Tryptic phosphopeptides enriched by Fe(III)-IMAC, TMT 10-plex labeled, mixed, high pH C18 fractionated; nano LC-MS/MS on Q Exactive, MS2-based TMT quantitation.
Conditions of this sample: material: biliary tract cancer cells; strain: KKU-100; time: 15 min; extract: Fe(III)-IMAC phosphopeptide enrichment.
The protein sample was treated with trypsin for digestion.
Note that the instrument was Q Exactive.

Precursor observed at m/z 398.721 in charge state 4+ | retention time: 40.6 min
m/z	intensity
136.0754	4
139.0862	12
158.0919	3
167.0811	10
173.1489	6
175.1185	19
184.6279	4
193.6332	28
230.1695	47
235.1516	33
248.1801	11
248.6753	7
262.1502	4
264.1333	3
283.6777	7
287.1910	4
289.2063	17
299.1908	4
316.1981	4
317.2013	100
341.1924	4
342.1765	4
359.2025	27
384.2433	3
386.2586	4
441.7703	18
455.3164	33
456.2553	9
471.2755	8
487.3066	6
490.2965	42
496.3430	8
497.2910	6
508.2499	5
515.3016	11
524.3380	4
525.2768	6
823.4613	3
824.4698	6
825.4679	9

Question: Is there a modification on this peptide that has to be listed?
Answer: Yes, list a TMT 6/10/11-plex tag on the N-terminus, a TMT 6/10/11-plex tag on K5 and phosphorylation on S6.

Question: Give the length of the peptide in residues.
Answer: A total of 10 residues.

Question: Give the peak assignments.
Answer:
mz,ion
175.1185,y1 +R
262.1502,y2 +S
359.2025,y3 +P
456.2553,y4 +P
317.2013,b1 +[+229.1629]-S
515.3016,b3 +PT
158.0919,y1-17
341.1924,y3-18
342.1765,y3-17
525.2768,y5-98
441.7703,y6-98^2
490.2965,y7-98^2
497.2910,b3-18
289.2063,a1
386.2586,a2
487.3066,a3
455.3164,PK[+229.1629] internal
230.1695,cleaved tag

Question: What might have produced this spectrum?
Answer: [+229.1629]-SPTPK[+229.1629]S[+79.9663]PPSR
Confidence in the match: firm
Close rivals: -

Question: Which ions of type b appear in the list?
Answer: b1 and b3.

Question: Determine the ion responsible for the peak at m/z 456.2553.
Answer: The identity of the m/z 456.2553 peak is y4: the last 4 residues (PPSR), charge 1+.

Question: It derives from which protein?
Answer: Alpha-parvin (PARVA, Q9NVD7), residues 14 to 23.

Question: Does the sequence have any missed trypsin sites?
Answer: 1; cleavage was missed after K5.